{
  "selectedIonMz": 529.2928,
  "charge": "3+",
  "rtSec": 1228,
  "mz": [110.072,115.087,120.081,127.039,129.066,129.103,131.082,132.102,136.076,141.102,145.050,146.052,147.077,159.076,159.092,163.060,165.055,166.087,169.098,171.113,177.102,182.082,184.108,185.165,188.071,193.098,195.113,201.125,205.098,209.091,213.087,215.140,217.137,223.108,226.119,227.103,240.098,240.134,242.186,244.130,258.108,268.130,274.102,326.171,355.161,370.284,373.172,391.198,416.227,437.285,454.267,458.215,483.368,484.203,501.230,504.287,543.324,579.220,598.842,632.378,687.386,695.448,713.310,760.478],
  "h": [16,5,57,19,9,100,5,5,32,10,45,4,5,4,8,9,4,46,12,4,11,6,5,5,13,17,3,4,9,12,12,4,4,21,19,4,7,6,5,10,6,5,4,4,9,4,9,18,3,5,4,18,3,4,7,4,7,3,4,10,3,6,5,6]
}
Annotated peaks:
y1 +F 166.09
y2 +G 223.11
y4 +PA 391.20
y5 +L 504.29
y6 +K 632.38
y7 +K 760.48
y8++ +L 437.29
y10++ +PD 543.32
b2 +DK 244.13
b3 +E 373.17
b4 +Q 501.23
b6 +PD 713.31
y2-H2O 205.10
y11-NH3++ 598.84
b2-H2O 226.12
b2-NH3 227.10
b3-H2O 355.16
b4-NH3 484.20
int PDL 326.17
int LKK 370.28
int PDLK 454.27
int LKKL 483.37
int PDLKKL 695.45
immonium F 120.08
Suggested sequence: DKEQPDLKKLPAGF
Certainty: 99%
Next best: nothing close
Modifications: none | Matched intensity: 38% | Backbone bonds with an ion: 10 of 13 | Protein: Plastocyanin-like domain-containing protein (NITMOv2_3660, A0A0K2GHG0) | Measured neutral mass: 1584.857 Da | Residues the ladder does not order: D1-K2, P5-D6, P11-A12

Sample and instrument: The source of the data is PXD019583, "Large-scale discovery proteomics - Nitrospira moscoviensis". Species sampled: Nitrospira moscoviensis. Sample details: strain: M-1; genome: NZ_CP011801.1; material: cells; medium: NOB mineral salts medium with nitrite; setting: membrane bioreactor, steady state; extract: membrane protein fraction (DDM solubilised). Digestion enzyme: chymotrypsin. The mass spectrometer was Q Exactive.